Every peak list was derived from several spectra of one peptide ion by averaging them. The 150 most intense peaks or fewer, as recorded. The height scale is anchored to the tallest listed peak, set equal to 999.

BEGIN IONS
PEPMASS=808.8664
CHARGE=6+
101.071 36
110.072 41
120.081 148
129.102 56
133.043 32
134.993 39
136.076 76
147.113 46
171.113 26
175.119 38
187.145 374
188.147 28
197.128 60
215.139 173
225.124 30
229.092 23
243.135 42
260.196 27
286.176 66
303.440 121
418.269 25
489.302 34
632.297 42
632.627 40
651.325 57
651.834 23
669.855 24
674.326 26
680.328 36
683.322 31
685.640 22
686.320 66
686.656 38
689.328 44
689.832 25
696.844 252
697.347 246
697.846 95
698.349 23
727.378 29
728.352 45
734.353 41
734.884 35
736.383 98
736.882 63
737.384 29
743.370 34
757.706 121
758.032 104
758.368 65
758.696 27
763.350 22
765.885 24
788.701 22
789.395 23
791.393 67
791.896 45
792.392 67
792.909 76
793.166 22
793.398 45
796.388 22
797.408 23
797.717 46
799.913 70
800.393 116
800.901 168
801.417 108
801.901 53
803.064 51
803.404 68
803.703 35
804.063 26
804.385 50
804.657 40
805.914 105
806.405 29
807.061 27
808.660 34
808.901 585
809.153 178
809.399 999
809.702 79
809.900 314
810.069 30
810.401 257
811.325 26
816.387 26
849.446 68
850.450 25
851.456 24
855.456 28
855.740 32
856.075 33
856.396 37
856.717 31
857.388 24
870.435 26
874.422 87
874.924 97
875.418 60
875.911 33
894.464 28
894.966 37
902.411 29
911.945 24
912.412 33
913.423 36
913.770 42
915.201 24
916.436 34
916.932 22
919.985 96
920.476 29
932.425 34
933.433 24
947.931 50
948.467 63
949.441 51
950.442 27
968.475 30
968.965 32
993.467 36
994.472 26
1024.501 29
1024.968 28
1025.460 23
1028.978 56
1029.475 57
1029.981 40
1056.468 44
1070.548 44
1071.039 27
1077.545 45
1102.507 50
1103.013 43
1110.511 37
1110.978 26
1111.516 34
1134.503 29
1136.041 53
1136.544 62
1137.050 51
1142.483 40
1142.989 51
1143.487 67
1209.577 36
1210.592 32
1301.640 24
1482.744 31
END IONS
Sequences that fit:
* TLAAQFNRPGHDIVDHYTYAFM(ox)GDGC(cam)M(ox)M(ox)EGISHEVC(cam)SLAGTLK: 90%
Molecular formula: C207H315N57O68S5 | Calculated mass: 4847.1547 Da | Intensity explained: 33% | Cleavages seen: 19 of 42
Matched peaks: 147.113 [y1+], 260.196 [y2+], 418.269 [y4+], 489.302 [y5+], 849.446 [y8+], 1077.545 [y10+], 1301.640 [y12+], 651.325 [y12++], 736.383 [y14++], 800.901 [y15++], 874.422 [y16++], 947.931 [y17++], 632.297 [y17+++], 685.640 [y18+++], 1056.468 [y19++], 1142.483 [y21++], 215.139 [b2+], 286.176 [b3+], 968.475 [b17++], 1136.041 [b20++], 757.706 [b20+++], 1209.577 [b21++], 855.740 [b22+++], 129.102 [y1-H2O+], 727.378 [y14-H2O++], 197.128 [b2-H2O+], 187.145 [a2+], 171.113 [internal GI], 101.071 [immonium Q], 110.072 [immonium H], 120.081 [immonium F], 133.043 [immonium C(cam)], 136.076 [immonium Y], 188.147 [a2+ M+1], 632.627 [y17+++ M+1], 651.834 [y12++ M+1], 736.882 [y14++ M+1], 737.384 [y14++ M+2], 758.032 [b20+++ M+1], 758.368 [b20+++ M+2], 758.696 [b20+++ M+3], 850.450 [y8+ M+1], 851.456 [y8+ M+2], 856.075 [b22+++ M+1], 856.396 [b22+++ M+2], 856.717 [b22+++ M+3], 874.924 [y16++ M+1], 875.418 [y16++ M+2], 875.911 [y16++ M+3], 968.965 [b17++ M+1], 1136.544 [b20++ M+1], 1137.050 [b20++ M+2], 1142.989 [y21++ M+1], 1143.487 [y21++ M+2]

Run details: Sample origin: Escherichia coli. Fragmentation method: HCD.